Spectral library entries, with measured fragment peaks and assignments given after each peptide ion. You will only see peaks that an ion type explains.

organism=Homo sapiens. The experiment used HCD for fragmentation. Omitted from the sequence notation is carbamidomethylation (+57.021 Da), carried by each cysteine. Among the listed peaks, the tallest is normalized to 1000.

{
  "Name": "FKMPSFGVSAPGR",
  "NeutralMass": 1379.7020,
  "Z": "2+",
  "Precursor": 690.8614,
  "ms2": [[329.20, 54, "y_3"], [389.20, 80, "b_3-H2O"], [407.21, 391, "b_3"], [487.26, 78, "y_5"], [487.76, 142, "y_10²⁺"], [553.28, 179, "y_11²⁺"], [617.33, 45, "y_12²⁺"], [643.35, 97, "y_7"], [772.41, 46, "y_8-H2O"], [790.42, 57, "y_8"], [877.46, 80, "y_9"], [974.51, 1000, "y_10"], [1105.55, 296, "y_11"]]
}
Probability: 0.99

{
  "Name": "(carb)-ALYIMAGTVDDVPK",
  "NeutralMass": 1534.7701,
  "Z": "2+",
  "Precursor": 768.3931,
  "ms2": [[129.10, 103, "y_1-H2O"], [130.09, 51, "y_1-NH3"], [136.08, 433, "imm. Y"], [147.11, 136, "y_1"], [200.14, 135, "a_2"], [226.16, 117, "y_2-H2O"], [228.13, 1000, "b_2"], [231.06, 31, "DD internal"], [240.13, 34, "GTV-H2O internal"], [244.17, 837, "y_2"], [249.16, 120, "LY-CO internal"], [258.15, 29, "GTV internal"], [277.16, 116, "LY internal"], [329.18, 31, "AGTV internal"], [330.13, 66, "VDD internal"], [343.23, 165, "y_3"], [363.20, 156, "a_3"], [373.17, 28, "GTVD internal"], [390.24, 29, "LYI internal"], [391.20, 966, "b_3"], [408.20, 30, "YIM internal"], [431.18, 33, "TVDD internal"], [458.26, 80, "y_4"], [504.28, 438, "b_4"], [573.29, 58, "y_5"], [635.32, 77, "b_5"], [672.36, 38, "y_6"], [706.36, 35, "b_6"], [830.43, 142, "y_8"], [901.46, 168, "y_9"], [1014.50, 35, "y_10-H2O"], [1032.50, 169, "y_10"], [1145.59, 72, "y_11"]]
}
Probability: 0.99